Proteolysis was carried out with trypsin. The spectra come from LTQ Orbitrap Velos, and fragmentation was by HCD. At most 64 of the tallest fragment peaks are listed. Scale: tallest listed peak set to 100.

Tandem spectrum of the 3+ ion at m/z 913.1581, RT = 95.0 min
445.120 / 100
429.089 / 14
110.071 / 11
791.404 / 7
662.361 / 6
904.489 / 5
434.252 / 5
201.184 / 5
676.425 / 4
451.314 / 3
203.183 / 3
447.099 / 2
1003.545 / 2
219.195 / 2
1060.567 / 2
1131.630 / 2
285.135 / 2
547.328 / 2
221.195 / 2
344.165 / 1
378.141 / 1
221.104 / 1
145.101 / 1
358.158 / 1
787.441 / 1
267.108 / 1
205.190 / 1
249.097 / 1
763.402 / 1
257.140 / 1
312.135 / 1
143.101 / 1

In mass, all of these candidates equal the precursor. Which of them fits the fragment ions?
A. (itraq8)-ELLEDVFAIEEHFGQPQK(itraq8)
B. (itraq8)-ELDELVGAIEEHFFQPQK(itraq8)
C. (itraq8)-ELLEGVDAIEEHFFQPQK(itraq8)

Result: B, (itraq8)-ELDELVGAIEEHFFQPQK(itraq8). Matched fragment ions of the b and y series: 6 for A, 9 for B and 6 for C.

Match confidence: 0.99
Fragment annotation: immonium H at 110.071 | internal LDE at 358.158 | b1 at 434.252 | y1 at 451.314 | b2 at 547.328 | b3 at 662.361 | y3 at 676.425 | a4 at 763.402 | b4 at 791.404 | b5 at 904.489 | b6 at 1003.545 | b7 at 1060.567